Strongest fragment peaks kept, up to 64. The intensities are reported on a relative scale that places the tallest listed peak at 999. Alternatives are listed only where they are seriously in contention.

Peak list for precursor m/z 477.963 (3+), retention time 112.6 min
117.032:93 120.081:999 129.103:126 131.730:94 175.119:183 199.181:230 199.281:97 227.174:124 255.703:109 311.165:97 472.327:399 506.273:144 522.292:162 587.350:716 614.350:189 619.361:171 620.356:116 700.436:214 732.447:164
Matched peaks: 587.350 y5; 472.327 y4; 199.181 int LL-CO; 700.436 y6; 175.119 y1; 619.361 b6; 732.447 b7; 506.273 b5; 227.174 int LL
Interpretation: HTVPALLLDLALR - 0.99
Mods: none
Molecular formula: C66H114N18O17
Backbone bonds with an ion: 6 of 12
Residues whose order the peaks leave open: H1-A5, L10-L12

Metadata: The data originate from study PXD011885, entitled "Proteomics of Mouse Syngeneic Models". Sample origin: Mus musculus. Sample conditions: strain: RENCA; tumor type: renal cancer; extract: membrane-enriched fraction. Proteins were digested with trypsin. Fragmentation: HCD; instrument: Q Exactive.